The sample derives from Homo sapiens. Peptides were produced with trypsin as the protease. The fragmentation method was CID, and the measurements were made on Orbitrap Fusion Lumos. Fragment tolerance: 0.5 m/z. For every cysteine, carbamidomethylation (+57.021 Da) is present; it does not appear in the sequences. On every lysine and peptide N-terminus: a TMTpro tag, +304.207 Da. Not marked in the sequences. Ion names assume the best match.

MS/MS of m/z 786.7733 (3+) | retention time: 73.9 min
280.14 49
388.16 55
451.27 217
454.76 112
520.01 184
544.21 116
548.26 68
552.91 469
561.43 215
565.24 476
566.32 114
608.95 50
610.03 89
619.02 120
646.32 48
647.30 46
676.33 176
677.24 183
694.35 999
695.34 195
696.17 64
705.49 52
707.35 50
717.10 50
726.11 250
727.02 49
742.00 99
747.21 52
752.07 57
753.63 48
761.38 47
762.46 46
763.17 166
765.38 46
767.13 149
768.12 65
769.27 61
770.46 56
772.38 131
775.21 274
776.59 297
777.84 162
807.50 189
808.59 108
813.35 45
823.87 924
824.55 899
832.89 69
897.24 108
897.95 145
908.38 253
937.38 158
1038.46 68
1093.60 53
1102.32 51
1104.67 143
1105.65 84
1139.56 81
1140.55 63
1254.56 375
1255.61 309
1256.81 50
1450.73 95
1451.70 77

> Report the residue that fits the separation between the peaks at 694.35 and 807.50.
Gap 113.15: leucine or isoleucine (L/I), residue mass 113.08.

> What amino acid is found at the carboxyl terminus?
K, lysine.

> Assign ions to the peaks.
451.27 [y1 +K] | 565.24 [y2 +N] | 694.35 [y3 +E] | 807.50 [y4 +I] | 908.38 [y5 +T] | 454.76 [y5(2+)] | 1104.67 [y7 +PV] | 552.91 [y7(2+)] | 610.03 [y8(2+) +D] | 813.35 [y12(2+)] | 646.32 [b3 +LVE] | 937.38 [b6 +SGF] | 1038.46 [b7 +T] | 520.01 [b7(2+)] | 1139.56 [b8 +T] | 1254.56 [b9 +D] | 1450.73 [b11 +PV] | 726.11 [b11(2+)] | 776.59 [b12(2+) +T] | 832.89 [b13(2+) +I] | 897.95 [b14(2+) +E] | 548.26 [y2-NH3] | 677.24 [y3-NH3] | 772.38 [b5-H2O] | 561.43 [b8-H2O(2+)] | 619.02 [b9-H2O(2+)] | 823.87 [b13-H2O(2+)] | 676.33 [b10(2+) or y3-H2O] | 566.32 [y2 iso1] | 695.34 [y3 iso1] | 808.59 [y4 iso1] | 1105.65 [y7 iso1] | 1140.55 [b8 iso1] | 1255.61 [b9 iso1] | 1451.70 [b11 iso1]

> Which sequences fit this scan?
LVESGFTTDPVTIENK
Confidence in the match: 0.99

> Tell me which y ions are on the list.
y1, y2, y3, y4, y5, y7, y8 and y12.

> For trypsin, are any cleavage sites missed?
No.